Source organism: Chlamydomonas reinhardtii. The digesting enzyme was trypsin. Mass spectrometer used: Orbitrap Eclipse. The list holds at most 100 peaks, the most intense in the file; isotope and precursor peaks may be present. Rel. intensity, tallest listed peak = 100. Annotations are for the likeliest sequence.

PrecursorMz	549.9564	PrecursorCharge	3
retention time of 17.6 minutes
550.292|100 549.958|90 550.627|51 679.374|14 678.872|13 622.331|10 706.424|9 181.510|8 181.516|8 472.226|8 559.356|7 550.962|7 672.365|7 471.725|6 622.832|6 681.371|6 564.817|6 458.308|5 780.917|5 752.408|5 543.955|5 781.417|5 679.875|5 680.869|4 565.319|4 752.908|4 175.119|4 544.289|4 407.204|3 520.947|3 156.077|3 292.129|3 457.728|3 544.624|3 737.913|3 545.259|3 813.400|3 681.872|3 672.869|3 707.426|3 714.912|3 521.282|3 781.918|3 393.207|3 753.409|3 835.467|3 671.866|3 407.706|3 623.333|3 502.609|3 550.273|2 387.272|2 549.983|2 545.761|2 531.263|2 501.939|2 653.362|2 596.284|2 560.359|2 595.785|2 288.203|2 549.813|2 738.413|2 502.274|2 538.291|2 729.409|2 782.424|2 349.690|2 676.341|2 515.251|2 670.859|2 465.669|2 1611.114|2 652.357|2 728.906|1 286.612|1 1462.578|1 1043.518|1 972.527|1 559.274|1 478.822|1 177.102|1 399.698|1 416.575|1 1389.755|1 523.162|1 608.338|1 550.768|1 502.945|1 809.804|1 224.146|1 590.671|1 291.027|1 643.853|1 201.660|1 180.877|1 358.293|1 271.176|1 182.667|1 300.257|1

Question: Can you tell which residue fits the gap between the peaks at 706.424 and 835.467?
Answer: Subtraction gives 129.043, which matches the residue mass of glutamate (E) (129.043).

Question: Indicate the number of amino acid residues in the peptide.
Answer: 14 residues.

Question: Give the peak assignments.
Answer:
ion	m/z
y1+ +R	175.119
y2+ +L	288.203
y3+ +V	387.272
y4+ +A	458.308
y5+ +T	559.356
y6+ +F	706.424
y7+ +E	835.467
y8+ +H	972.527
y9++ +R	564.817
y10++ +D	622.331
y11++ +L	678.872
y12++ +F	752.408
y12+++	501.939
y13++ +G	780.917
y13+++	520.947
b3+ +SGF	292.129
b6+ +LDR	676.341
b7+ +H	813.400
b7++	407.204
b8++ +E	471.725
b9++ +F	545.259
b10++ +T	595.785
y2-NH3+	271.176
precursor-H2O+++	543.955
precursor+++	549.958
b7++ M+1	407.706
b8++ M+1	472.226
y12+++ M+1	502.274
y12+++ M+2	502.609
y12+++ M+3	502.945
y13+++ M+1	521.282
precursor-H2O+++ M+1	544.289
precursor-H2O+++ M+2	544.624
b9++ M+1	545.761
precursor+++ M+1	550.292
precursor+++ M+2	550.627
precursor+++ M+3	550.962
y5+ M+1	560.359
y9++ M+1	565.319
b10++ M+1	596.284
y10++ M+1	622.832
y10++ M+2	623.333
y11++ M+1	679.374
y11++ M+2	679.875
y6+ M+1	707.426
y12++ M+1	752.908
y12++ M+2	753.409
y13++ M+1	781.417
y13++ M+2	781.918
y13++ M+3	782.424

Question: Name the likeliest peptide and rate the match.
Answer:
1. SGFLDRHEFTAVLR | confident, 99%